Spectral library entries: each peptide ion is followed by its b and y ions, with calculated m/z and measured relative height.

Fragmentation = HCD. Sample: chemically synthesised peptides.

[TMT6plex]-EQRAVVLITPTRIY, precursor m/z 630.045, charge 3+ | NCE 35
```text
{976.583, 29} [y8]
{863.499, 43} [y7]
{765.462, 43} [y13^2+]
{750.414, 71} [y6]
{649.367, 86} [y5]
{620.385, 100} [b9^2+]
{569.861, 71} [b8^2+]
{538.329, 14} [y9^2+]
{513.319, 86} [b7^2+]
{456.777, 57} [b6^2+]
{407.243, 29} [b5^2+]
{359.213, 29} [b1]
{357.708, 14} [b4^2+]
{325.187, 14} [y5^2+]
{322.190, 43} [b3^2+]
```

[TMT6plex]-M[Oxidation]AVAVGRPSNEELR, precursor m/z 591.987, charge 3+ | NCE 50
```text
{1000.517, 1} [y8]
{844.416, 49} [y7]
{747.363, 18} [y6]
{699.378, 4} [y13^2+]
{663.860, 2} [y12^2+]
{660.331, 9} [y5]
{618.348, 6} [b4]
{614.837, 1} [b10^2+]
{614.326, 3} [y11^2+]
{578.807, 1} [y10^2+]
{547.311, 8} [b3]
{546.288, 5} [y4]
{448.243, 11} [b2]
{422.712, 3} [y7^2+]
{417.246, 12} [y3]
{377.206, 8} [b1]
{288.203, 77} [y2]
{209.126, 3} [y3^2+]
{175.119, 100} [y1]
```

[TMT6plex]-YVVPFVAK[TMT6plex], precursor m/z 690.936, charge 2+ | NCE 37
```text
{1005.597, 4} [b7]
{988.639, 9} [y7]
{934.560, 6} [b6]
{889.571, 18} [y6]
{835.492, 7} [b5]
{790.502, 100} [y5]
{693.450, 8} [y4]
{688.423, 1} [b4]
{591.370, 74} [b3]
{546.381, 15} [y3]
{492.302, 91} [b2]
{447.313, 31} [y2]
{395.755, 2} [y5^2+]
{393.234, 61} [b1]
{376.276, 24} [y1]
```

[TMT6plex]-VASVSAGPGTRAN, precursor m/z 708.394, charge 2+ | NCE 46
```text
{1087.549, 9} [y12]
{1016.512, 5} [y11]
{929.480, 3} [y10]
{830.411, 8} [y9]
{801.467, 35} [b7]
{744.445, 21} [b6]
{743.379, 8} [y8]
{673.408, 48} [b5]
{672.342, 8} [y7]
{615.321, 8} [y6]
{606.849, 4} [b11^2+]
{586.376, 36} [b4]
{487.308, 80} [b3]
{461.247, 3} [y4]
{400.276, 63} [b2]
{360.199, 6} [y3]
{329.239, 100} [b1]
{204.098, 4} [y2]
{133.061, 10} [y1]
```

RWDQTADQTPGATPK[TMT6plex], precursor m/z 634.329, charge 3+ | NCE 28
```text
{1102.491, 29} [b9]
{1001.444, 10} [b8]
{873.385, 14} [b7]
{799.488, 44} [y6]
{758.358, 12} [b6]
{714.829, 2} [b13^2+]
{702.435, 12} [y5]
{687.321, 5} [b5]
{645.413, 7} [y4]
{628.786, 3} [b11^2+]
{586.273, 6} [b4]
{574.376, 20} [y3]
{551.749, 23} [b9^2+]
{501.225, 3} [b8^2+]
{473.328, 100} [y2]
{458.215, 4} [b3]
{450.771, 8} [y7^2+]
{437.196, 6} [b7^2+]
{400.247, 76} [y6^2+]
{376.276, 8} [y1]
{287.692, 5} [y3^2+]
{237.168, 14} [y2^2+]
```

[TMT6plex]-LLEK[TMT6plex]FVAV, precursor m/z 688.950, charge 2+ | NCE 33
```text
{1034.645, 10} [y7]
{921.561, 6} [y6]
{792.518, 7} [y5]
{630.410, 64} [b7^2+]
{594.891, 100} [b6^2+]
{585.381, 10} [b3]
{545.357, 45} [b5^2+]
{471.823, 15} [b4^2+]
{456.338, 8} [b2]
{343.254, 21} [b1]
{189.123, 1} [y2]
```

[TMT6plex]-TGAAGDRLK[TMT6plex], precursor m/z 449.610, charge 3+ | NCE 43
```text
{702.362, 30} [b6]
{587.335, 27} [b5]
{530.314, 20} [b4]
{508.806, 15} [y8^2+]
{489.360, 48} [y2]
{459.276, 67} [b3]
{444.777, 5} [y6^2+]
{429.735, 20} [b7^2+]
{388.239, 27} [b2]
{376.276, 100} [y1]
{331.218, 14} [b1]
{323.234, 42} [y3^2+]
```